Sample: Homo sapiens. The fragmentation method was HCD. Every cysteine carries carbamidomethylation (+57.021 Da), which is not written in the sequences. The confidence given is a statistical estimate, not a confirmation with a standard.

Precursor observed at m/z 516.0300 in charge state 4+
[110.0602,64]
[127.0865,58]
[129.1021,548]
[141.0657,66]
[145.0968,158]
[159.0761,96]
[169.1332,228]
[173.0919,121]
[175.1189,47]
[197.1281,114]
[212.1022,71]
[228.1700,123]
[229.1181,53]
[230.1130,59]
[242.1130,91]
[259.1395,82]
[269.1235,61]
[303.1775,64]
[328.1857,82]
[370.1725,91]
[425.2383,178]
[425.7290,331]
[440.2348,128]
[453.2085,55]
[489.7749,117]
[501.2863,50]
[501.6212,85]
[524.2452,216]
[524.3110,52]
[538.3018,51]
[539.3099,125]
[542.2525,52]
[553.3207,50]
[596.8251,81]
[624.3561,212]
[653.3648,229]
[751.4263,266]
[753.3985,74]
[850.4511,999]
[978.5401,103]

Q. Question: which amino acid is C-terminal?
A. Arginine, symbol R.

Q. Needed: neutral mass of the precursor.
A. The m/z less the proton mass (1.00728), all multiplied by 4, is 2060.091 Da.

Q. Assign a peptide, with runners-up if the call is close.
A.
1. ATTGTQPVLDVKPEAIHQR 0.99

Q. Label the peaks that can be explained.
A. int(TG-H2O) (141.0657), a_2+ (145.0968), int(TG) (159.0761), int(PV-CO) (169.1332), b_2+ (173.0919), y_1+ (175.1189), int(PV) (197.1281), int(TQ-H2O) (212.1022), int(VK) (228.1700), int(LD) (229.1181), int(TQ) (230.1130), y_2+ (303.1775), int(VLD) (328.1857), int(PVLD) (425.2383), y_7++ (425.7290), y_3+ (440.2348), y_8++ (489.7749), y_13+++ (501.2863), y_13+++ M+1 (501.6212), y_9++ (539.3099), b_6-H2O+ (542.2525), y_4+ (553.3207), y_10++ (596.8251), y_5+ (624.3561), y_11++ (653.3648), y_13++ (751.4263), y_6+ (753.3985), y_7+ (850.4511), y_8+ (978.5401)

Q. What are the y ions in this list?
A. y1, y2, y3, y4, y5, y6, y7, y8, y9, y10, y11 and y13.